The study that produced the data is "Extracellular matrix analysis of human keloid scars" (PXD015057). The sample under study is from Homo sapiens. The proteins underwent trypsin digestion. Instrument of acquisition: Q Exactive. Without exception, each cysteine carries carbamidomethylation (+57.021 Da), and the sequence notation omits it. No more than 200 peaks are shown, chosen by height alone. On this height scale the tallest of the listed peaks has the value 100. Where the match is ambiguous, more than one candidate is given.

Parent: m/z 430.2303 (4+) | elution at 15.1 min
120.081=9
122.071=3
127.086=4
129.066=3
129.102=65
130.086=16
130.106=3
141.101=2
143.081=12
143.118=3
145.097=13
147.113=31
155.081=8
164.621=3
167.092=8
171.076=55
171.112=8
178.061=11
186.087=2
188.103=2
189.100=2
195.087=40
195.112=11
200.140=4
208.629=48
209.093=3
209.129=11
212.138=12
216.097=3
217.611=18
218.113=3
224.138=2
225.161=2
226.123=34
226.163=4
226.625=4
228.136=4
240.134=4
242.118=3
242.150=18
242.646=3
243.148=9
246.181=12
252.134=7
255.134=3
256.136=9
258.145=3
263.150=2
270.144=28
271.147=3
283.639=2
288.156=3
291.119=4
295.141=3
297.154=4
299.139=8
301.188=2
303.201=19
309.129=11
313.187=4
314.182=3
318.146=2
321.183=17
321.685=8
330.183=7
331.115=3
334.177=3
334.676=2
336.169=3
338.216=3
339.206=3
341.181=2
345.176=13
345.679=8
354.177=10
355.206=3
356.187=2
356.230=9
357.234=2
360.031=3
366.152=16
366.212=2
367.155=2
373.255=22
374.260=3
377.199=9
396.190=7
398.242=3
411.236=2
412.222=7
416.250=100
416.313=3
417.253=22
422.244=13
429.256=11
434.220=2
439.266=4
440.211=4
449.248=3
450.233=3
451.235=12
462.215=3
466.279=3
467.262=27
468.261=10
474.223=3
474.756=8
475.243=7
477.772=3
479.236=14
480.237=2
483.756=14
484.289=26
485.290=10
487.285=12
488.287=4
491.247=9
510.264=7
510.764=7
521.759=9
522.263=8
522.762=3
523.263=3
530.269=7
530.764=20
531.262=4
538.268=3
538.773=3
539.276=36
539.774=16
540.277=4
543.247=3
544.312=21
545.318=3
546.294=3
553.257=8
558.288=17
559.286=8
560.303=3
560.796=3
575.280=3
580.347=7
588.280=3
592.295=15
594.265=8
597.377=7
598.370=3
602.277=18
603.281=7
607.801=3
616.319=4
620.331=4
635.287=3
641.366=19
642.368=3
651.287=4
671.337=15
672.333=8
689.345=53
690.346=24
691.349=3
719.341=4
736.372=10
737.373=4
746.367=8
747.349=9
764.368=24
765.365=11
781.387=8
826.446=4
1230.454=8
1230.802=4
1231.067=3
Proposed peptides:
1. GHNGLDGLKGQPGAP[+15.9949]GVK (90%)
Modifications: oxidation on P15
Chemical formula: C73H120N24O24
Calculated monoisotopic mass: 1716.8907 Da
Precursor mass error: +0.8 ppm
Cleavages seen: 16 of 17
Protein match: Collagen alpha-2(I) chain (COL1A2, P08123)
Position in protein: 181-198
Residues whose order the peaks leave open: G1-H2
Ion assignments: y1 +K (147.113), y2 +V (246.181), y3 +G (303.201), y4 +P[+15.9949] (416.250), y4++ (208.629), y5 +A (487.285), y6 +G (544.312), y7 +P (641.366), y7++ (321.183), y9 +GQ (826.446), y10++ +K (477.772), y13++ +DGL (620.331), b2 +GH (195.087), b3 +N (309.129), b4 +G (366.152), b5 +L (479.236), b6 +D (594.265), b7 +G (651.287), b8 +L (764.368), b10++ +KG (475.243), b11++ +Q (539.276), b13++ +PG (616.319), y1-H2O (129.102), y1-NH3 (130.086), y4-H2O (398.242), b3-H2O (291.119), b5-NH3 (462.215), b8-H2O (746.367), b8-NH3 (747.349), b11-H2O++ (530.269), b11-NH3++ (530.764), b13-NH3++ (607.801), a2 (167.092), a8 (736.372), internal-P[+15.9949]GV (270.144), internal-KGQ (314.182), internal-AP[+15.9949]GV (341.181), internal-QPGA (354.177), internal-GLKG (356.230), internal-PGAP[+15.9949]G (396.190), internal-KGQP (411.236), y1-H2O M+1 (130.106), y4++ M+1 (209.129), internal-P[+15.9949]GV M+1 (271.147), y7++ M+1 (321.685), internal-GLKG M+1 (357.234), b4 M+1 (367.155), y4 M+1 (417.253), b5 M+1 (480.237), y5 M+1 (488.287), b11-NH3++ M+1 (531.262), b11++ M+1 (539.774), b11++ M+2 (540.277), y6 M+1 (545.318), y7 M+1 (642.368), a8 M+1 (737.373), b8 M+1 (765.365)